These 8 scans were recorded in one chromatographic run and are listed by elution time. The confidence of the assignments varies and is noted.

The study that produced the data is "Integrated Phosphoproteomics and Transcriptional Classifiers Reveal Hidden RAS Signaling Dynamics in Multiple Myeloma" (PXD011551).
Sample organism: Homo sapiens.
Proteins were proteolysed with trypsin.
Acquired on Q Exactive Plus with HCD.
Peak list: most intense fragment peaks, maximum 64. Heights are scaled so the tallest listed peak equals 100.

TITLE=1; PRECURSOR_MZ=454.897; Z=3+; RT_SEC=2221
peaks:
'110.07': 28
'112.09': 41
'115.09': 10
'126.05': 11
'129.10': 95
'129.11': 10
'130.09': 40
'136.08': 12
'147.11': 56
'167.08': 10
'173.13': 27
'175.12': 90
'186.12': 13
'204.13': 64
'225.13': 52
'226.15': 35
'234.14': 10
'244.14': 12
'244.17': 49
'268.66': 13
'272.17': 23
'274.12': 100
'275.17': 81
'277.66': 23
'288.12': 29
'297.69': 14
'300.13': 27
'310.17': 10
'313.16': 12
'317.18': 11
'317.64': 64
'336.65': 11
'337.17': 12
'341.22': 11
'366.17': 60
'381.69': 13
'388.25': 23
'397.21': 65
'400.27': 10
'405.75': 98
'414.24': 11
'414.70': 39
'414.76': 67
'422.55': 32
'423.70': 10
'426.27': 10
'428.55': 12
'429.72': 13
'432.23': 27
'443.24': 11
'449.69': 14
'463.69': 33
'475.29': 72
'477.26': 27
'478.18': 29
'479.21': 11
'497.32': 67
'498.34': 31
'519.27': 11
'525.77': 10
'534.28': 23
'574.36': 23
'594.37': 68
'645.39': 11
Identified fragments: y_1 = 147.11, y_2 = 204.13, y_3 = 275.17, y_4 = 388.25, y_5 = 475.29, y_6 = 574.36, y_7 = 645.39, b_2 = 226.15, y_1-H2O = 129.10, y_1-NH3 = 130.09, y_2-H2O = 186.12, y_10-NH3++ = 477.26, b_4-H3PO4 = 432.23, b_9-H2O++ = 479.21, Imm-H = 110.07
Putative peptide: KPS[+79.9663]HTSAVSIAGK
Estimated confidence: low
Could also be: KPSHTS[+79.9663]AVSIAGK (very low); KPSHT[+79.9663]SAVSIAGK (very low)
Localization is not certain.
Source protein: Echinoderm microtubule-associated protein-like 4 (EML4, Q9HC35) | Species: Homo sapiens

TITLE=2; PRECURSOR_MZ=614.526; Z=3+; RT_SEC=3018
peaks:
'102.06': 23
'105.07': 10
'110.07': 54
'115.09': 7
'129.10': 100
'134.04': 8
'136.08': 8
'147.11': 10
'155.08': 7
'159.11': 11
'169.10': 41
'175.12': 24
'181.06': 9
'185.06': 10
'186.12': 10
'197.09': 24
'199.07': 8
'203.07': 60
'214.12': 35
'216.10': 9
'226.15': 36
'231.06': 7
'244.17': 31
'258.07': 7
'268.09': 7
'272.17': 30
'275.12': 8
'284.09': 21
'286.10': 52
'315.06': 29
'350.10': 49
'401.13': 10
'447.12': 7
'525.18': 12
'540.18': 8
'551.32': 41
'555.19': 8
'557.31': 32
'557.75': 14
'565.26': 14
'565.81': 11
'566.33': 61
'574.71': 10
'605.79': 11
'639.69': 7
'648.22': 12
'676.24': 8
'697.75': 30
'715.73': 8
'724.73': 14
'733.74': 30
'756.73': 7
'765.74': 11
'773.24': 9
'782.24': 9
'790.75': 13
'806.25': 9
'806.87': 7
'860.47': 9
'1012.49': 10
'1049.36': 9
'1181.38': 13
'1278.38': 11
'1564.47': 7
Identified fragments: y_1 = 134.04, b_2 = 214.12, b_10++ = 574.71, b_12++ = 697.75, y_2-H3PO4 = 203.07, y_3-H3PO4 = 350.10, y_13-H3PO4++ = 765.74, b_2-NH3 = 197.09, a_2 = 186.12, Imm-E = 102.06, Imm-H = 110.07
Putative peptide: VNGDDHHEEDMDM[+15.9949]S[+79.9663]D
Estimated confidence: fairly high
Could also be: -
Cleavages seen: 4 of 14 | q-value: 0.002 | Source protein: Serine/arginine-rich splicing factor 11 (SRSF11, Q05519) | Species: Homo sapiens | Residues the ladder does not order: V1-N2, G3-D10, M11-D12, M13-S14

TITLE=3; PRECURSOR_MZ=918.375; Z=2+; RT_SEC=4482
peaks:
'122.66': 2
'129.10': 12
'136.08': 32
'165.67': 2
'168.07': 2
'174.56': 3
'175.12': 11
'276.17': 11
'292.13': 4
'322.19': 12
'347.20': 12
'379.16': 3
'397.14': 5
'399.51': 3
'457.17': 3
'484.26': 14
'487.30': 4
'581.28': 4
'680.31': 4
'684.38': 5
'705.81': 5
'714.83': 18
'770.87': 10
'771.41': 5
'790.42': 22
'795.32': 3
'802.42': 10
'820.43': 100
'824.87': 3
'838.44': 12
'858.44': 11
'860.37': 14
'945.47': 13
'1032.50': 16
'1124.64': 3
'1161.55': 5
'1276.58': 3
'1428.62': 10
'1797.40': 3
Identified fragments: y_1 = 175.12, y_2 = 276.17, y_3 = 347.20, y_4 = 484.26, y_6 = 684.38, y_7 = 771.41, y_8 = 858.44, y_9 = 945.47, y_10 = 1032.50, y_11 = 1161.55, y_11++ = 581.28, y_12 = 1276.58, b_3 = 292.13, b_4 = 379.16, y_13-H3PO4++ = 680.31, internal-LHA = 322.19, Imm-Y = 136.08
Putative peptide: AGYST[+79.9663]DESSSSSLHATR
Estimated confidence: high
Could also be: -
Cleavages seen: 13 of 16 | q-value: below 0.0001 | Source protein: RNA-binding protein FXR2 (FXR2, P51116) | Species: Homo sapiens | Residues the ladder does not order: A1-Y3, S12-L13

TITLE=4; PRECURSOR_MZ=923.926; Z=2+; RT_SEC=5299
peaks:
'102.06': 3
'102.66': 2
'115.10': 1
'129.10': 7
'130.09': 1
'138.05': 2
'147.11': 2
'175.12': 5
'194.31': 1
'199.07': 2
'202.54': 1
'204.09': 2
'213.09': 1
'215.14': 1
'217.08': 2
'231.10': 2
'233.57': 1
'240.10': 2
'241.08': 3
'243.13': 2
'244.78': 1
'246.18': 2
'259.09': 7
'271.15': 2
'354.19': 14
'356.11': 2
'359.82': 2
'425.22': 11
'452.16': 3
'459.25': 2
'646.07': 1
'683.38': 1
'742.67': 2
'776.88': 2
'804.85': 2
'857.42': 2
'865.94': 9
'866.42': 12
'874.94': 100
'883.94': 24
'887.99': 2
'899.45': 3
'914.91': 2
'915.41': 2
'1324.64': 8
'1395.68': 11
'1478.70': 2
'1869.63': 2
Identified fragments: y_1 = 175.12, y_7 = 683.38, y_9 = 899.45, y_13 = 1324.64, y_14 = 1395.68, b_2 = 271.15, b_3 = 452.16, y_15-H3PO4 = 1478.70, b_3-H3PO4 = 354.19, b_4-H3PO4 = 425.22, prec-H3PO4++ = 874.94, prec-H2O++ = 914.91, prec-NH3++ = 915.41, internal-ES-H2O = 199.07, internal-ES = 217.08, Imm-E = 102.06
Putative peptide: RNT[+79.9663]APEAQESGPPSGLR
Estimated confidence: fairly high
Could also be: -
Cleavages seen: 6 of 16 | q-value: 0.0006 | Source protein: Ankyrin repeat domain-containing protein 34A (ANKRD34A, Q69YU3) | Species: Homo sapiens | Residues the ladder does not order: R1-N2, P5-Q8, E9-S10, G11-L16

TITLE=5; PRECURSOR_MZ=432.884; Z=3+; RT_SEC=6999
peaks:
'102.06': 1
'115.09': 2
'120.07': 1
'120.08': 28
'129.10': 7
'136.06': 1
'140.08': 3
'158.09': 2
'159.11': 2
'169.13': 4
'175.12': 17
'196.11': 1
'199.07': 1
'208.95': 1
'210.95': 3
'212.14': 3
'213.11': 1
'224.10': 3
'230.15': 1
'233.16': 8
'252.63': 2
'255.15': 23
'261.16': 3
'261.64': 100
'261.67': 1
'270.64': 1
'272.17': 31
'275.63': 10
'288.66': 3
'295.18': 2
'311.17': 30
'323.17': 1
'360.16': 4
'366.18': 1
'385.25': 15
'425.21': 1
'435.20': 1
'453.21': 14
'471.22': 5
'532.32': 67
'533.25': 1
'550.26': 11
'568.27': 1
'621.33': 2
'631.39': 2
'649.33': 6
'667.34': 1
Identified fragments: y_1 = 175.12, y_2 = 272.17, y_3 = 385.25, y_4 = 532.32, y_5 = 631.39, y_1-NH3 = 158.09, y_2-NH3 = 255.15, b_2-H2O = 199.07, b_5-H3PO4 = 471.22, b_6-H3PO4 = 568.27, b_7-H3PO4 = 667.34, a_1 = 102.06, internal-FL-CO = 233.16, internal-FL = 261.16, Imm-F = 120.08
Putative peptide: ESKGS[+79.9663]PVFLPR
Estimated confidence: fairly high
Could also be: ES[+79.9663]KGSPVFLPR (very low)
Localization is not certain.
Cleavages seen: 5 of 10 | Source protein: Cyclin-dependent kinase 12 (CDK12, Q9NYV4) | Species: Homo sapiens | Residues the ladder does not order: E1-P6

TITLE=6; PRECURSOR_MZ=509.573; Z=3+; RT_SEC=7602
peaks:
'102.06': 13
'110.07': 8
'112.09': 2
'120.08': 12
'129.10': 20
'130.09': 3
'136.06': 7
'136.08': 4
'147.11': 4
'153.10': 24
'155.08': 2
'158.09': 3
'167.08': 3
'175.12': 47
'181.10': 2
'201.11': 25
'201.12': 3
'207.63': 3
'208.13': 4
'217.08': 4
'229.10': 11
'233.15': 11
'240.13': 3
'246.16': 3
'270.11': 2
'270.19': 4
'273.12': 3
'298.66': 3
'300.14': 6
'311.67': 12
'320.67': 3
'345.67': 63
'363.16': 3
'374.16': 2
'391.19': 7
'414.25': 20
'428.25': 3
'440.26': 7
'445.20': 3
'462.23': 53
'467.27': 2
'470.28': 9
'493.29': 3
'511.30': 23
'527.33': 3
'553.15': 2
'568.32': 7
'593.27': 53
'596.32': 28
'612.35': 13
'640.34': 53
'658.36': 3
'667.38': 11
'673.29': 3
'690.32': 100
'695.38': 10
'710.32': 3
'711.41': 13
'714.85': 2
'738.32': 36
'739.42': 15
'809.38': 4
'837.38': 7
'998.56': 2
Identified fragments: y_1 = 175.12, y_3 = 391.19, y_4 = 462.23, y_5 = 593.27, y_6 = 690.32, y_6++ = 345.67, b_2 = 270.19, b_6 = 738.32, b_7 = 837.38, y_1-NH3 = 158.09, y_2-NH3 = 273.12, y_3-NH3 = 374.16, y_4-NH3 = 445.20, y_6-NH3 = 673.29, b_4-H3PO4 = 440.26, b_5-H3PO4 = 511.30, b_6-H3PO4 = 640.34, b_6-H3PO4++ = 320.67, a_6 = 710.32, internal-PM-CO = 201.11, internal-TD = 217.08, internal-PM = 229.10, internal-PMA = 300.14, Imm-E = 102.06, Imm-R-NH3 = 112.09
Putative peptide: RLTS[+79.9663]AEVPMATDR
Estimated confidence: low
Could also be: RLT[+79.9663]SAEVPMATDR (low)
Localization is not certain.
Source protein: Rho family-interacting cell polarization regulator 2 (RIPOR2, Q9Y4F9) | Species: Homo sapiens

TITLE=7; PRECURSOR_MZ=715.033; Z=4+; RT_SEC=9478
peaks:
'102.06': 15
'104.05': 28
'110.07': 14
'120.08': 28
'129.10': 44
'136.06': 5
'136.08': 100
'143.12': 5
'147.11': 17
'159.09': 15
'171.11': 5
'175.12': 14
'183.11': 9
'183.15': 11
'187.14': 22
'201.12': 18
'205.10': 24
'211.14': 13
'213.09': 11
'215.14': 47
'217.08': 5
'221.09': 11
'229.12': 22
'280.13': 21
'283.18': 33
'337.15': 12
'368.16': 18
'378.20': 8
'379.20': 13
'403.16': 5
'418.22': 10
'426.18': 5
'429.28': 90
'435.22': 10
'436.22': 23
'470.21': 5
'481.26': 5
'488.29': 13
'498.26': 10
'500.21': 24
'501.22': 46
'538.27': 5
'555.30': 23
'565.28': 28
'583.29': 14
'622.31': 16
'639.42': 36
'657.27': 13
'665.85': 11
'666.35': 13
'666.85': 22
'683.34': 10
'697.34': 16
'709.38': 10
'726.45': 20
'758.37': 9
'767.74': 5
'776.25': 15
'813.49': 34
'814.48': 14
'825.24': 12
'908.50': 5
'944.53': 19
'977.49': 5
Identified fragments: y_1 = 147.11, y_4 = 429.28, y_6 = 639.42, y_7 = 726.45, y_8 = 813.49, y_9 = 944.53, b_2 = 229.12, b_12++ = 767.74, b_13++ = 825.24, y_1-H2O = 129.10, b_13-H3PO4++ = 776.25, a_2 = 201.12, internal-PGK = 283.18, Imm-E = 102.06, Imm-M = 104.05, Imm-H = 110.07, Imm-Y = 136.08
Putative peptide: LDSS[+79.9663]EMDHS[+79.9663]ENEDYTMSSPLPGKK
Estimated confidence: very low
Could also be: LDS[+79.9663]SEMDHS[+79.9663]ENEDYTMSSPLPGKK (very low); LDS[+79.9663]S[+79.9663]EMDHSENEDYTMSSPLPGKK (very low)
Localization is not certain.

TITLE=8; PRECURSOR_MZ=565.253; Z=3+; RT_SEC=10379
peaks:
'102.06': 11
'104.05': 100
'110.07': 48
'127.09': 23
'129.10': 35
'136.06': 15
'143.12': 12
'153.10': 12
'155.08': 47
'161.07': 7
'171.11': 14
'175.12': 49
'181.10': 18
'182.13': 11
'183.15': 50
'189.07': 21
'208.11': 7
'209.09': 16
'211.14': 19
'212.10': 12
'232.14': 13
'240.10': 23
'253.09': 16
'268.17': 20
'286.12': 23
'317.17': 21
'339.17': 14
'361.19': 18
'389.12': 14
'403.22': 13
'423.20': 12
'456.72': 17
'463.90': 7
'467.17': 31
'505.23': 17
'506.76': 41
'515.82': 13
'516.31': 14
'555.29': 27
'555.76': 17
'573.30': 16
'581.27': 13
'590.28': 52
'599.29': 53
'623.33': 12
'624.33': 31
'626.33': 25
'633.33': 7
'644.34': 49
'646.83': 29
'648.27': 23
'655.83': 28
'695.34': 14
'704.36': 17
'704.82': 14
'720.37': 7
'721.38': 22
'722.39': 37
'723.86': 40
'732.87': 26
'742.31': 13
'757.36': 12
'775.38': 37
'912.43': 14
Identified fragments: y_1 = 175.12, y_6 = 742.31, y_11++ = 648.27, y_12++ = 704.82, b_2 = 189.07, b_3 = 286.12, b_11++ = 555.76, y_5-H3PO4 = 573.30, y_6-H3PO4 = 644.34, y_7-H3PO4 = 775.38, y_8-H3PO4 = 912.43, y_8-H3PO4++ = 456.72, y_11-H3PO4++ = 599.29, y_12-H3PO4++ = 655.83, y_13-H3PO4++ = 704.36, y_14-H3PO4++ = 732.87, a_2 = 161.07, internal-GPL = 268.17, internal-GLDH = 423.20, internal-PLGLDH = 633.33, Imm-E = 102.06, Imm-M = 104.05, Imm-H = 110.07
Putative peptide: MGPLGLDHMASS[+79.9663]IER
Estimated confidence: medium
Could also be: MGPLGLDHMAS[+79.9663]SIER (very low)
Localization is not certain.
Source protein: Heterogeneous nuclear ribonucleoprotein M (HNRNPM, P52272) | Species: Homo sapiens